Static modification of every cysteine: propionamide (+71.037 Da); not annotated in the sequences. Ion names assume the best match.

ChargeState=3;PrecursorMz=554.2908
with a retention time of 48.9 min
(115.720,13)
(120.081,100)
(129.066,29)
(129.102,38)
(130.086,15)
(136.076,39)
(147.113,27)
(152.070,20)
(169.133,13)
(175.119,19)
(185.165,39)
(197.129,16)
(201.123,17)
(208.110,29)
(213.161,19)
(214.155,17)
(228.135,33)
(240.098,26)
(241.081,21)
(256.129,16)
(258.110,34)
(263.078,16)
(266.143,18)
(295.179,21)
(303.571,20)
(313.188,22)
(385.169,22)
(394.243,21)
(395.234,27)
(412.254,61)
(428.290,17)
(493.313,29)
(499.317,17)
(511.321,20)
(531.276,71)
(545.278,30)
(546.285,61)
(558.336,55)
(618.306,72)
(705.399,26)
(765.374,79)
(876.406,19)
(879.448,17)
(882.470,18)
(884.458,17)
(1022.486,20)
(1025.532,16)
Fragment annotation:
147.113 y1 +K
531.276 y5
266.143 y5 2+
618.306 y6 +S
765.374 y7 +F
1022.486 y9 +EQ
313.188 b3 +QIA
412.254 b4 +V
511.321 b5 +V
129.102 y1-H2O
130.086 y1-NH3
876.406 y8-NH3
295.179 b3-H2O
394.243 b4-H2O
395.234 b4-NH3
493.313 b5-H2O
879.448 b8-NH3
1025.532 b9-H2O
214.155 a2
228.135 internal-VQ
240.098 internal-QE-H2O
256.129 internal-PSA
258.110 internal-QE
385.169 internal-PSAE
120.081 immonium F
Suggested sequence: QIAVVQEQFSPSAEK
Reliability: 99%
Other contenders: n/a
Mods: none
Cleavages seen: 8 of 14
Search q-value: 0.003
Neutral mass: 1659.851 Da
Termini: one end was not made by the enzyme

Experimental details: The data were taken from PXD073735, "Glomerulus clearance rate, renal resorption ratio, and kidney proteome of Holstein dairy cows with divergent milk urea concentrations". The sample originates from Bos taurus. The sample: strain: German Holstein; material: kidney cortex and medulla; medium: total mixed ration, 15% crude protein. Digestion of the proteins employed trypsin. The mass spectrometer used for acquisition was Q Exactive HF.